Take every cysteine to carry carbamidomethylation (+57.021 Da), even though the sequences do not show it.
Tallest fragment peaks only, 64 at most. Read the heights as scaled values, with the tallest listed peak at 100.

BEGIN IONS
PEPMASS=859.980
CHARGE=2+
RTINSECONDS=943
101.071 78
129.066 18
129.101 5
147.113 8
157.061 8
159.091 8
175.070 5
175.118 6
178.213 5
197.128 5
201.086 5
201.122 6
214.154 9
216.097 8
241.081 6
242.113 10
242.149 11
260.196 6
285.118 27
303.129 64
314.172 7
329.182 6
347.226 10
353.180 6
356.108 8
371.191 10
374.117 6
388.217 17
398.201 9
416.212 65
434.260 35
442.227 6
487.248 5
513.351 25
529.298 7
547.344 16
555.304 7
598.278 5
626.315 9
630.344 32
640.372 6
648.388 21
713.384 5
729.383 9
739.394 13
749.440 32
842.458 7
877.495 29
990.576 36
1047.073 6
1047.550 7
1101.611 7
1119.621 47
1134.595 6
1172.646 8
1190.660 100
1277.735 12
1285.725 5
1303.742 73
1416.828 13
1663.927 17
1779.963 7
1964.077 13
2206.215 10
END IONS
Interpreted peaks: imm Q (101.071), y1-H2O (129.101), y1 (147.113), b2-H2O (157.061), b2 (175.070), AE internal (201.086), IS internal (201.122), QI-CO internal (214.154), SQ internal (216.097), QI internal (242.149), y2 (260.196), b3-H2O (285.118), b3 (303.129), IAE internal (314.172), SQI internal (329.182), y3 (347.226), ELQ-H2O internal (353.180), ELQ internal (371.191), a4 (388.217), b4-H2O (398.201), b4 (416.212), y4 (434.260), AELQ internal (442.227), b5 (529.298), y5 (547.344), y6 (648.388), b7 (729.383), y7 (749.440), b8 (842.458), y8 (877.495), y9 (990.576), y10-H2O (1101.611), y10 (1119.621), y11-H2O (1172.646), y11 (1190.660), y12 (1303.742), y13 (1416.828)
Ranking:
- SSQIIAELQTTISSLK [99%]
Modifications: none
Molecular formula: C74H131N19O27
Backbone bonds with an ion: 14 of 15
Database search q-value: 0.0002
Neutral mass: 1717.945 Da

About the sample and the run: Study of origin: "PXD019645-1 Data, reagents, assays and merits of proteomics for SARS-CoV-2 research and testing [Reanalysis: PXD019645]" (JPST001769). Digestion of the proteins employed trypsin. Note that the instrument was Orbitrap Fusion Lumos.